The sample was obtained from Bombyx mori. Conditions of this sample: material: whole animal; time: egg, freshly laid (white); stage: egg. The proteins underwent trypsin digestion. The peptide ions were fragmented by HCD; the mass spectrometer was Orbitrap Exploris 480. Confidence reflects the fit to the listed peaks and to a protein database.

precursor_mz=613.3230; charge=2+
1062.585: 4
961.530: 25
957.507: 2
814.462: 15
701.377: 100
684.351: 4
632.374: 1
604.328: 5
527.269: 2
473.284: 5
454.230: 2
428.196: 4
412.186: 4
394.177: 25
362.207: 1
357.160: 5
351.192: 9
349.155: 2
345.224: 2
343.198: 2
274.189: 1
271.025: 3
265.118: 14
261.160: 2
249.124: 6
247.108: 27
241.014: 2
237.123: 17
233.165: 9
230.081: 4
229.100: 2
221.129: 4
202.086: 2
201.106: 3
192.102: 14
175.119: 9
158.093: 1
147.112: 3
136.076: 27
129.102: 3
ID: YTFLPMQAVR
Confidence in the match: 99%
Modifications: none | Formula: C57H88N14O14S | Calculated mass: 1224.6325 Da | Matched intensity: 89% | Bond coverage: 9 of 9 | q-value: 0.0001
Interpreted peaks:
- Imm-Y, 136.08
- y1-NH3, 158.09
- y1, 175.12
- int(PM-CO), 201.11
- int(TF-CO), 221.13
- int(PM), 229.10
- int(FL-CO), 233.17
- a2, 237.12
- b2-H2O, 247.11
- int(TF), 249.12
- int(FL), 261.16
- b2, 265.12
- y2, 274.19
- y3, 345.22
- y6^2, 351.19
- int(PMQ), 357.16
- int(TFL), 362.21
- b3-H2O, 394.18
- b3, 412.19
- int(PMQA), 428.20
- y4, 473.28
- int(PMQAV), 527.27
- y5, 604.33
- y6-NH3, 684.35
- y6, 701.38
- y7, 814.46
- y8, 961.53
- y9, 1062.59